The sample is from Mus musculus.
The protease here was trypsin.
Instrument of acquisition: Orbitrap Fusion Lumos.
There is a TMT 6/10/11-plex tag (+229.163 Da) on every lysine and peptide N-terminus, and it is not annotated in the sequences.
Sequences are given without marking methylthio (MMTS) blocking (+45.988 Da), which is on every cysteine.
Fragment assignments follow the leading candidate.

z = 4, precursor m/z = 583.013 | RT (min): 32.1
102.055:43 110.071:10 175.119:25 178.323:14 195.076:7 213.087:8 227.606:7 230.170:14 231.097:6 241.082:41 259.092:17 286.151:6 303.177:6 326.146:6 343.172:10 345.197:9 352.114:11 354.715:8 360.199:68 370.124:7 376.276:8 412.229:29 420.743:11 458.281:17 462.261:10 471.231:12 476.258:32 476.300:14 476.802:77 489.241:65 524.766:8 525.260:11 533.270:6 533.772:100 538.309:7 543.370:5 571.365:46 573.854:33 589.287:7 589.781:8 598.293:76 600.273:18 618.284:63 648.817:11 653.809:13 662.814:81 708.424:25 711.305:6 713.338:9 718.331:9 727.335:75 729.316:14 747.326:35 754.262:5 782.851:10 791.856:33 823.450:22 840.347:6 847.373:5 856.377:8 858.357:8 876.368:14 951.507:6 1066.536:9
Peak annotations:
- 102.055: imm(E)
- 110.071: imm(H)
- 175.119: y1
- 230.170: whole tag
- 231.097: internal-EE-CO
- 241.082: internal-EE-H2O
- 259.092: internal-EE
- 286.151: y2-NH3
- 303.177: y2
- 343.172: y3-NH3
- 345.197: b1
- 354.715: b4(2+)
- 360.199: y3
- 412.229: b5(2+)
- 458.281: b2
- 471.231: y4-H2O
- 476.258: b6(2+)
- 489.241: y4
- 524.766: b7-H2O(2+)
- 525.260: b7-NH3(2+)
- 533.772: b7(2+)
- 543.370: a3
- 571.365: b3
- 589.287: b8-H2O(2+)
- 589.781: b8-NH3(2+)
- 598.293: b8(2+)
- 600.273: y5-H2O
- 618.284: y5
- 653.809: b9-H2O(2+)
- 662.814: b9(2+)
- 708.424: b4
- 718.331: b10-H2O(2+)
- 727.335: b10(2+)
- 729.316: y6-H2O
- 747.326: y6
- 782.851: b11-H2O(2+)
- 791.856: b11(2+)
- 823.450: b5
- 847.373: b12-H2O(2+)
- 856.377: b12(2+)
- 858.357: y7-H2O
- 876.368: y7
- 951.507: b6
- 1066.536: b7
Candidate peptides:
- DLIHDQDEEEEEEEGQR [99%]
Formula: C91[13C]4H146N25[15N]O42 | Protein match: NSFL1 cofactor p47 (Nsfl1c, Q9CZ44) | Location: 77-93 | Species: Mus musculus | Neutral mass: 2328.023 Da | Stretches of unproven order: none